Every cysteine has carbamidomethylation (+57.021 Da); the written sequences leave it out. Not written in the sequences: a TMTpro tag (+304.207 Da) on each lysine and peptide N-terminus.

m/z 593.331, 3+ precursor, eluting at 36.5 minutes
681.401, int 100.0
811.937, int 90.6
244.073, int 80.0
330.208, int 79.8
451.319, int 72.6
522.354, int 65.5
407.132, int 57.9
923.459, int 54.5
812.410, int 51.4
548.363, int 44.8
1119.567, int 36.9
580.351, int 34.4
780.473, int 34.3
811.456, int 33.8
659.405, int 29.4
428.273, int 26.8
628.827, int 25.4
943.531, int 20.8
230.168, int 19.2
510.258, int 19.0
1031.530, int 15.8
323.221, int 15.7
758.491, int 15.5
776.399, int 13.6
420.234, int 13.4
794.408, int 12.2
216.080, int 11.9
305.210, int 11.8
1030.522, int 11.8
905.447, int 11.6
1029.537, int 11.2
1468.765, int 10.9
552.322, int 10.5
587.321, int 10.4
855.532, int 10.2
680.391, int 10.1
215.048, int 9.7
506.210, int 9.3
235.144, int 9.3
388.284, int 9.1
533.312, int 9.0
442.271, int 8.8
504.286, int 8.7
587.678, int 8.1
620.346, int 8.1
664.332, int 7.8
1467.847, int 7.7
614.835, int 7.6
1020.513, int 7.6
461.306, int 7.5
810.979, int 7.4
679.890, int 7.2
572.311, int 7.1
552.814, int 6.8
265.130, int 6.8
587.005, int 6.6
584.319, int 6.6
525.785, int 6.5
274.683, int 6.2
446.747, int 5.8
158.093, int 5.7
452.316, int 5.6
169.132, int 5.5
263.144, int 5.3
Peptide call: DLSSSEPVHAK (0.99)
Modified residues: only the fixed ones
Chemical formula: C65[13C]14H130N16[15N]4O25
Intensity explained: 40%
Bonds covered: 9 of 10
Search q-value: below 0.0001
Order taken from the database: none
Fragment ions:
681.401, int 100.0 ?
811.937, int 90.6 ?
244.073, int 80.0 ?
330.208, int 79.8 y3^2+
451.319, int 72.6 y1
522.354, int 65.5 y2
407.132, int 57.9 ?
923.459, int 54.5 b6
812.410, int 51.4 ?
548.363, int 44.8 ?
1119.567, int 36.9 b8
580.351, int 34.4 ?
780.473, int 34.3 ?
811.456, int 33.8 ?
659.405, int 29.4 y3
428.273, int 26.8 y5^2+
628.827, int 25.4 b9^2+
943.531, int 20.8 ?
230.168, int 19.2 ?
510.258, int 19.0 ?
1031.530, int 15.8 ?
323.221, int 15.7 ?
758.491, int 15.5 y4
776.399, int 13.6 b5-H2O
420.234, int 13.4 b1
794.408, int 12.2 b5
216.080, int 11.9 ?
305.210, int 11.8 cleaved tag
1030.522, int 11.8 ?
905.447, int 11.6 b6-H2O
1029.537, int 11.2 ?
1468.765, int 10.9 ?
552.322, int 10.5 ?
587.321, int 10.4 parent-H2O^3+
855.532, int 10.2 y5
680.391, int 10.1 y10^2+ 13C
215.048, int 9.7 ?
506.210, int 9.3 ?
235.144, int 9.3 ?
388.284, int 9.1 ?
533.312, int 9.0 b2
442.271, int 8.8 ?
504.286, int 8.7 ?
587.678, int 8.1 ?
620.346, int 8.1 b3
664.332, int 7.8 b10^2+
1467.847, int 7.7 ?
614.835, int 7.6 y9-NH3^2+
1020.513, int 7.6 b7
461.306, int 7.5 ?
810.979, int 7.4 ?
679.890, int 7.2 y10^2+
572.311, int 7.1 ?
552.814, int 6.8 ?
265.130, int 6.8 ?
587.005, int 6.6 ?
584.319, int 6.6 ?
525.785, int 6.5 ?
274.683, int 6.2 ?
446.747, int 5.8 ?
158.093, int 5.7 ?
452.316, int 5.6 ?
169.132, int 5.5 ?
263.144, int 5.3 ?

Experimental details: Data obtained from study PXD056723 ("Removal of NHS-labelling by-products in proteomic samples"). Organisms in this study: Homo sapiens and Bos taurus. Tryptic digests labelled with TMTpro, quenched/treated with Tris, hydroxylamine or methylamine (or methanol, ammonium hydroxide for protein mix, 3 h); channels pooled and phosphopeptides enriched with magnetic Zr IMAC beads; LC-MS/MS on Orbitrap Ascend. Experimental condition: strain: Expi293; material: cell line tryptic peptides; treatment: Tris quench. Peptides were generated by digestion with trypsin. Note that the data were acquired on Orbitrap Ascend with HCD fragmentation.